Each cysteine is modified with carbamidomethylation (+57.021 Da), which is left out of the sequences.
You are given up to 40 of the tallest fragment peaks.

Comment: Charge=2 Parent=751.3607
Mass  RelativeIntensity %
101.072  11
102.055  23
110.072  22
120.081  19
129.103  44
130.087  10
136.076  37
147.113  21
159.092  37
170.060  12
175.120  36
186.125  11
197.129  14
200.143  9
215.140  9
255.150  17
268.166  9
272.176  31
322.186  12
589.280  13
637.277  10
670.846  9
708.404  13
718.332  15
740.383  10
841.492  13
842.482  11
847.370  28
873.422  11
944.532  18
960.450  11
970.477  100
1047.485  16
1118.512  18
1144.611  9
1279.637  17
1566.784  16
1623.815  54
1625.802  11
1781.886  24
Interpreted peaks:
175.12,y_1 +R
322.19,y_2 +F
873.42,y_7
970.48,y_8 +P
1047.49,b_10-H2O
102.06,a_1
215.14,a_2
101.07,imm(Q)
120.08,imm(F)
Top hit: ELSAMPPPNQDFR [high]
Modified residues: none; Calculated mass: 1500.7031 Da; Mass error: +2.5 ppm; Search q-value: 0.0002; From protein: Cytoplasmic dynein 2 heavy chain 1 (Tb11.02.0030, Q386R7); Position in protein: 3801-3813; Species: Trypanosoma brucei; Observed mass: 1500.707 Da; Order not shown by the fragments: E1-M5, P7-D11

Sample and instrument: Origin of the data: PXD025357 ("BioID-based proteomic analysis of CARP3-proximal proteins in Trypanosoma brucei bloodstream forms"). The sample material stems from Trypanosoma brucei. Sample conditions: material: cells; time: bloodstream form. The peptides result from digestion with trypsin. The mass spectrometer was Q Exactive. These are deconvoluted peaks, so an ion of higher charge, the precursor included, can appear at its 1+ m/z.